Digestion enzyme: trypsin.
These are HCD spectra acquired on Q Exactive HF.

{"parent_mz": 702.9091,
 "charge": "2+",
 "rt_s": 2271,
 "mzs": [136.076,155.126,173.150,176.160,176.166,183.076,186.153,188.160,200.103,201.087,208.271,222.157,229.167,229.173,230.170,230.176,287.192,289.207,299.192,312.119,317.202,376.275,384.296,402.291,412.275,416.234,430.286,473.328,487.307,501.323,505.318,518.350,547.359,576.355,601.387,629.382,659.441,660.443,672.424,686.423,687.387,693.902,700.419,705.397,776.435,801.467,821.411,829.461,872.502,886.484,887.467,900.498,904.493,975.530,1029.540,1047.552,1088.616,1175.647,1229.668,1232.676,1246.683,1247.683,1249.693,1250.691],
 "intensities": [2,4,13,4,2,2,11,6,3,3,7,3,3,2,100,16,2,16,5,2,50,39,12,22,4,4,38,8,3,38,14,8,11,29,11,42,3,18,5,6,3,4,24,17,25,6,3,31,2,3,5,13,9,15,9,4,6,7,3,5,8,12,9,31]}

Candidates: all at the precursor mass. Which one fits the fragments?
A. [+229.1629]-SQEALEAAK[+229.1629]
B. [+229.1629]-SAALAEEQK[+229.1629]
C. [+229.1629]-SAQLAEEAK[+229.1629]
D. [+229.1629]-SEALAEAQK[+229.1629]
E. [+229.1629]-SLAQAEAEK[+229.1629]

The answer is E. Number of matched b and y ions: 6 for A, 4 for B, 10 for C, 4 for D and 16 for E.

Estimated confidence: 99%
What each peak is:
int(AE-18)	183.076
int(AQ)	200.103
int(AE)	201.087
whole tag	230.170
a1	289.207
b1	317.202
y1	376.275
a2	402.291
b2-18	412.275
b2	430.286
a3	473.328
y2-18	487.307
b3	501.323
y2	505.318
y3	576.355
a4	601.387
b4	629.382
a5	672.424
y4-18	687.387
parent-18(2+)	693.902
b5	700.419
y4	705.397
y5	776.435
a6	801.467
b6	829.461
a7	872.502
y6-18	886.484
y6-17	887.467
b7	900.498
y6	904.493
y7	975.530
b8	1029.540
y8	1088.616